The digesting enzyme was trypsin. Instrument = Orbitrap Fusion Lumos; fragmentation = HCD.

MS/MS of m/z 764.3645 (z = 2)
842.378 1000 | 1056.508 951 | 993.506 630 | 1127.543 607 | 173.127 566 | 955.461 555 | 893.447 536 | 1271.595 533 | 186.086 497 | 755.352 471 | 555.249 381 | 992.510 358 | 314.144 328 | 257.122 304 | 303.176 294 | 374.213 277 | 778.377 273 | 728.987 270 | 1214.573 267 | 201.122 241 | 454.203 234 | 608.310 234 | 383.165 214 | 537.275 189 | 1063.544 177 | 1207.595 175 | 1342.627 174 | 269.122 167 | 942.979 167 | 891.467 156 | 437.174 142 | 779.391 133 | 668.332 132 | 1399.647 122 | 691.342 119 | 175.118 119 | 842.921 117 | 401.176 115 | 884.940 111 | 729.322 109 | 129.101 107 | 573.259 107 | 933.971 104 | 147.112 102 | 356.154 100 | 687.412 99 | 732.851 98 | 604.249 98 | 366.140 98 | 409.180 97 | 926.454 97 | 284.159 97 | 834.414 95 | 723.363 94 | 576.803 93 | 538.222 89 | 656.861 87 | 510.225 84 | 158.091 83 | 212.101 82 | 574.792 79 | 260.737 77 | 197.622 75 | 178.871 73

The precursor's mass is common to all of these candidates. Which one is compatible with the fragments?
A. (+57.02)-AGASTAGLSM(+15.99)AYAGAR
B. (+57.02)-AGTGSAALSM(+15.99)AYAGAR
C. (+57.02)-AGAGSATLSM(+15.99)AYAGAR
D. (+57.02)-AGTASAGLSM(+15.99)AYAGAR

Option C. Counting the matched b and y ions gives 14 for A, 12 for B, 19 for C and 12 for D.

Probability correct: 85%
Fragment assignments:
m/z 158.091: a2
m/z 173.127: internal-LS-CO
m/z 175.118: y1
m/z 186.086: b2
m/z 201.122: internal-LS
m/z 257.122: b3
m/z 303.176: y3
m/z 314.144: b4
m/z 374.213: y4
m/z 383.165: b5-H2O
m/z 401.176: b5
m/z 454.203: b6-H2O
m/z 537.275: y5
m/z 555.249: b7-H2O
m/z 573.259: b7
m/z 608.310: y6
m/z 668.332: b8-H2O
m/z 755.352: y7
m/z 778.377: y8-CH4SO
m/z 842.378: y8
m/z 891.467: y9-CH4SO
m/z 955.461: y9
m/z 992.510: y10-CH4SO
m/z 1056.508: y10
m/z 1063.544: y11-CH4SO
m/z 1127.543: y11
m/z 1207.595: y13-CH4SO
m/z 1214.573: y12
m/z 1271.595: y13
m/z 1342.627: y14
m/z 1399.647: y15